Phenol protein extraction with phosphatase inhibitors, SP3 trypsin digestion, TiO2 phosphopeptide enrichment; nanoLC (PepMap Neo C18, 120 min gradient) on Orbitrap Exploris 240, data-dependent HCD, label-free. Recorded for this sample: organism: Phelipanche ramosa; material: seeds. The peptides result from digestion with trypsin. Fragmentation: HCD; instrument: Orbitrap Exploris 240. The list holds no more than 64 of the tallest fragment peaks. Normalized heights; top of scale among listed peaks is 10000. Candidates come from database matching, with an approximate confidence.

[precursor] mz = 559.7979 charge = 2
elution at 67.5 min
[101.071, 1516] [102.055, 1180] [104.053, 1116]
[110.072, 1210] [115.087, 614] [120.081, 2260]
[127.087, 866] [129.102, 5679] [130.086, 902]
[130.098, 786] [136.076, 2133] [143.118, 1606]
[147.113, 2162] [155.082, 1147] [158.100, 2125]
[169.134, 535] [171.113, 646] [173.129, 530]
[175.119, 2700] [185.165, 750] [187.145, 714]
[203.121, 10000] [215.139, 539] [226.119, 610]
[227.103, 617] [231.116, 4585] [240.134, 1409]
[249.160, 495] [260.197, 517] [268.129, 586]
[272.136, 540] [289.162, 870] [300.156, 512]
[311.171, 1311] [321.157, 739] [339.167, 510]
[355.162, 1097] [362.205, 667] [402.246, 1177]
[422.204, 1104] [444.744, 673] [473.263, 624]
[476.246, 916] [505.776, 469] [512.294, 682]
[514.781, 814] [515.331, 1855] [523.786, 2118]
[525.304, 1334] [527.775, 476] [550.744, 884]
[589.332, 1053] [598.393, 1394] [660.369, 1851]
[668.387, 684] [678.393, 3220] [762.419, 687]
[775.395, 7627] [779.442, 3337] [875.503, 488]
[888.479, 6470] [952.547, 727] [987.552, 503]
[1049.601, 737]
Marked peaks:
- y1, 147.113
- y4, 362.205
- y5, 476.246
- y6, 589.332
- y7, 660.369
- y8, 775.395
- y9, 888.479
- y9^2, 444.744
- y10, 987.552
- b2, 231.116
- y1-H2O, 129.102
- y1-NH3, 130.086
- a2, 203.121
- internal-IN(+0.98)A, 300.156
- imm M, 104.053
Best candidate: MVIN(+0.98)ALNSGAK 0.99
Theoretical neutral mass: 1117.5801 Da
Precursor error: +1.0 ppm
Cleavages seen: 8 of 10
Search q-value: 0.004
Residues the ladder does not order: S8-A10